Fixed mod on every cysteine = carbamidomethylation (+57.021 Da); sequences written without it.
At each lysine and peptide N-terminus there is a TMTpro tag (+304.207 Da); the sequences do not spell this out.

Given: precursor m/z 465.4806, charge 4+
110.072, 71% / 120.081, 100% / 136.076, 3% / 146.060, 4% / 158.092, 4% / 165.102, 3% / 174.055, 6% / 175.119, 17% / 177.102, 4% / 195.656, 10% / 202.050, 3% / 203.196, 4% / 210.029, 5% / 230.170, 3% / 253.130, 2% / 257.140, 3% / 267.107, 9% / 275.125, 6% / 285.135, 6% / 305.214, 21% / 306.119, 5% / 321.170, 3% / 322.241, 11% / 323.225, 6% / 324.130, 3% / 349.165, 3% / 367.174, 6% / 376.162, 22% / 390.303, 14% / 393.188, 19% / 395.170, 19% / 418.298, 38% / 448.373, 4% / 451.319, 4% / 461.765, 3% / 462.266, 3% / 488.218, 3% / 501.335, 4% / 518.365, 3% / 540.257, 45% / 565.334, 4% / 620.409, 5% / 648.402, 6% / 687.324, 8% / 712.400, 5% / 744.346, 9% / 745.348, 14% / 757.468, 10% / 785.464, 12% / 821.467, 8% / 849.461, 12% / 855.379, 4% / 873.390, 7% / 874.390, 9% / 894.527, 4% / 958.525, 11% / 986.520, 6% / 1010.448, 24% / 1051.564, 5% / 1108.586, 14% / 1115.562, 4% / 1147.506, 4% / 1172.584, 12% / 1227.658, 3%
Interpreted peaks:
175.119 → y(1)+ +R
393.188 → y(2)+ +W(diox)
540.257 → y(3)+ +F
687.324 → y(4)+ +F
744.346 → y(5)+ +G
873.390 → y(6)+ +E
1010.448 → y(7)+ +H
1147.506 → y(8)+ +H
418.298 → b(1)+ +I
565.334 → b(2)+ +M(ox)
712.400 → b(3)+ +F
849.461 → b(4)+ +H
986.520 → b(5)+ +H
1115.562 → b(6)+ +E
1172.584 → b(7)+ +G
158.092 → y(1)-NH3+
376.162 → y(2)-NH3+
855.379 → y(6)-H2O+
501.335 → b(2)-CH4SO+
648.402 → b(3)-CH4SO+
785.464 → b(4)-CH4SO+
1051.564 → b(6)-CH4SO+
1108.586 → b(7)-CH4SO+
390.303 → a(1)+
821.467 → a(4)+
958.525 → a(5)+
257.140 → FH-CO internal
267.107 → HE internal
275.125 → HH internal
285.135 → FH internal
306.119 → HEG-H2O internal
324.130 → HEG internal
110.072 → imm(H)
120.081 → imm(F)
305.214 → intact tag
Peptide call: IM(ox)FHHEGFFW(diox)R [90%]
Mods: oxidation on M2 and dioxidation on W10 | Intensity explained: 77% | Source protein: Transmembrane protein 182 (TMEM182, A0A9F2KTR8) | Protein's organism: Python bivittatus | Neutral mass: 1857.893 Da | Residues whose order the peaks leave open: none

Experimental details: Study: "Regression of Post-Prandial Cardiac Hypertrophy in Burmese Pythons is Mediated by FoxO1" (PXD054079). Sample origin: Python bivittatus. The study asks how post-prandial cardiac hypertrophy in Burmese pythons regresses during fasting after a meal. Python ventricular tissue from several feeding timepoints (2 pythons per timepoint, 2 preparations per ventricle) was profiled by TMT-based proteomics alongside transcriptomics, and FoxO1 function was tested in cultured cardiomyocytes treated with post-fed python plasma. Proteolysis: trypsin. Spectra from Q Exactive HF-X. Peaks come from MaxQuant's processed lists, in which most multiply charged fragments are given as 1+.